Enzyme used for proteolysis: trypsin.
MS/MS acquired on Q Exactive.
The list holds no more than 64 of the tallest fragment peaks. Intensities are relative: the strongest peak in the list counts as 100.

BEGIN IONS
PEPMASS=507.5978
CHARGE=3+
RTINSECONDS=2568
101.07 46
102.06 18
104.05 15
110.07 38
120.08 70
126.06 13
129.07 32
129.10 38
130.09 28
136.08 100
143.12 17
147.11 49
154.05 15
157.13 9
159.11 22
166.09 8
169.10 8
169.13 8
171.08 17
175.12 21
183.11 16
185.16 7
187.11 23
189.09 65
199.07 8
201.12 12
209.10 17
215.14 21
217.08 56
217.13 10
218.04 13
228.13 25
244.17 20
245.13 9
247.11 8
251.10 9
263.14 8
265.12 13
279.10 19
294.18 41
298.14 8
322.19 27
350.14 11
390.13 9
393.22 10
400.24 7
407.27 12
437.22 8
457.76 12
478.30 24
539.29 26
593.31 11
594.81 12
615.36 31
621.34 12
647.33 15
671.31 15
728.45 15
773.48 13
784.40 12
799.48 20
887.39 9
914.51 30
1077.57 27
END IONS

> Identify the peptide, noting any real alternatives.
GAVSEYDALHAIFK - 99%

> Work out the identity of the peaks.
101.07 a_2, 102.06 E immonium, 110.07 H immonium, 120.08 F immonium, 129.07 b_2, 129.10 y_1-H2O, 130.09 y_1-NH3, 136.08 Y immonium, 147.11 y_1, 159.11 int(VS-CO), 169.10 int(VS-H2O), 187.11 int(VS), 189.09 int(SE-CO), 199.07 int(SE-H2O), 209.10 int(HA), 217.08 int(SE), 228.13 b_3, 251.10 int(YD-CO), 279.10 int(YD), 294.18 y_2, 322.19 int(ALH), 350.14 int(YDA), 393.22 int(ALHA), 400.24 y_7++, 407.27 y_3, 437.22 int(DALH), 457.76 y_8++, 478.30 y_4, 539.29 y_9++, 594.81 y_10-H2O++, 615.36 y_5, 647.33 y_11++, 728.45 y_6, 799.48 y_7, 914.51 y_8, 1077.57 y_9